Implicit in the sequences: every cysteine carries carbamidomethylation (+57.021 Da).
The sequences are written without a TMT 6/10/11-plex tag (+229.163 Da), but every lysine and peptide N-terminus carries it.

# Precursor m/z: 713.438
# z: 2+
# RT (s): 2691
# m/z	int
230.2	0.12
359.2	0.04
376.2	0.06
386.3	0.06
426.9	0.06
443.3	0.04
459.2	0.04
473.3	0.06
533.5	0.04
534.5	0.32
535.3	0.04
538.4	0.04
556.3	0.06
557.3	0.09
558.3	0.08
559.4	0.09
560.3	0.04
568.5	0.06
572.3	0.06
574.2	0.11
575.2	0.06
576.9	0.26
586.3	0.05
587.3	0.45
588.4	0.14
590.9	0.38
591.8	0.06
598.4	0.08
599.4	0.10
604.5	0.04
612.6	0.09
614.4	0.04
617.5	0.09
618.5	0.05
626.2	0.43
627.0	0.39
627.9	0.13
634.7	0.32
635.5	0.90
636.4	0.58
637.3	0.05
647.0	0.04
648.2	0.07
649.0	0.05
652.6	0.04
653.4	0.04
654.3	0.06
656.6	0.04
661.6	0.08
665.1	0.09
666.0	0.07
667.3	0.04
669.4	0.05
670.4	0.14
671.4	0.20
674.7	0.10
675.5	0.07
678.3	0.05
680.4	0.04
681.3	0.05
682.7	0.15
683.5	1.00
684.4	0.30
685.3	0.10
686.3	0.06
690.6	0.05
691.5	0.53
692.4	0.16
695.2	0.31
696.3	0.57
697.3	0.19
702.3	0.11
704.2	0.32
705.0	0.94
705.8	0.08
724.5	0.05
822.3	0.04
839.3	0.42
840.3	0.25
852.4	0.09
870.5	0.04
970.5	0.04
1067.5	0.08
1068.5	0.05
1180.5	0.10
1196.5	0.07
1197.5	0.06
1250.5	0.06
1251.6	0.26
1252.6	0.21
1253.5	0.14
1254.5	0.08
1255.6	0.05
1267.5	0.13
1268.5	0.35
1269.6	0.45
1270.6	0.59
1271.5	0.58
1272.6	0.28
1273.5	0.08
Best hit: KHQTNLAR - high
Modifications: only the fixed ones; Chemical formula: C56[13C]8H110N18[15N]2O16; Calculated mass: 1424.8618 Da; Intensity explained: 25%; Bonds covered: 7 of 7; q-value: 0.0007; Order taken from the database: none
Assigned peaks: [(696.3, "a(2)"), (587.3, "b(1)"), (839.3, "y(7)"), (590.9, "b(6)++"), (704.2, "prec-H2O++"), (534.5, "b(5)++"), (1251.6, "b(7)"), (840.3, "y(7) isotope"), (1252.6, "b(7) isotope"), (588.4, "b(1) isotope"), (574.2, "y(5)"), (702.3, "y(6)"), (1180.5, "b(6)"), (559.4, "a(1)"), (852.4, "b(3)"), (1067.5, "b(5)"), (473.3, "y(4)"), (556.3, "y(5)-H2O"), (1068.5, "b(5) isotope"), (724.5, "b(2)"), (359.2, "y(3)"), (822.3, "y(7)-NH3")]

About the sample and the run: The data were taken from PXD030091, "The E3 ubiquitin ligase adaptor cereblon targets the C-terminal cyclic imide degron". The study's record names Homo sapiens and Bos taurus. Recorded for this sample: strain: MM.1S; material: cells. Protease for the digest: trypsin. The instrument in this experiment was Orbitrap Fusion Lumos; ions were fragmented by CID. Fragments were measured at unit resolution, so match them within 0.5 m/z.